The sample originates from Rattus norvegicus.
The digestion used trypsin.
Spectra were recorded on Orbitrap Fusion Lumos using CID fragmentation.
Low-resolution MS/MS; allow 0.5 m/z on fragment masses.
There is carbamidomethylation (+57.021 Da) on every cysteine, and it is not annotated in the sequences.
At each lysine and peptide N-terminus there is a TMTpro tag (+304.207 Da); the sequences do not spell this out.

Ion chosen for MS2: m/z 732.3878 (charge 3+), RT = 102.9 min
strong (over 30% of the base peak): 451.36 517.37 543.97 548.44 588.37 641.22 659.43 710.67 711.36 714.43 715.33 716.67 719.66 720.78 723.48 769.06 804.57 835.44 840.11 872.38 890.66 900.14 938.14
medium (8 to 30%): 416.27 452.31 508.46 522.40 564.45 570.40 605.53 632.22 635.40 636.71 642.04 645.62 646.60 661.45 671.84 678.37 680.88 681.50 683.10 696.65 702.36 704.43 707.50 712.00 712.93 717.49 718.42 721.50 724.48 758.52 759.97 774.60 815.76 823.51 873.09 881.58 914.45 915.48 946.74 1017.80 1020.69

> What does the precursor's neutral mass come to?
From (m/z − 1.00728) × 3 we get 2194.142 Da.

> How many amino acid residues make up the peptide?
18 residues in total.

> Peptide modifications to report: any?
No modification to report.

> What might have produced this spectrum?
* AMAEQPTAADFVAATLQR - 99%

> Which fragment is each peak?
804.57 is b13++; 769.06 is b12++; 835.44 is b5; 938.14 is b16-H2O++; 588.37 is y5; 517.37 is y4; 719.66 is b11++; 840.11 is b14++; 659.43 is y6; 890.66 is b15++; 914.45 is b6-H2O; 707.50 is b4; 416.27 is y3; 570.40 is y5-H2O; 680.88 is y13++; 915.48 is b6-H2O iso1; 758.52 is y7; 1020.69 is y9

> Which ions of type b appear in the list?
b4, b5, b11, b12, b13, b14 and b15.

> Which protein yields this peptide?
Rho GTPase activating protein 32 (Arhgap32, A0ABK0LN08), residues 1307 to 1324; the same sequence is also encoded elsewhere (other genes: 1).

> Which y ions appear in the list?
y3, y4, y5, y6, y7, y9 and y13.

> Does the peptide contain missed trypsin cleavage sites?
Missed cleavages: none.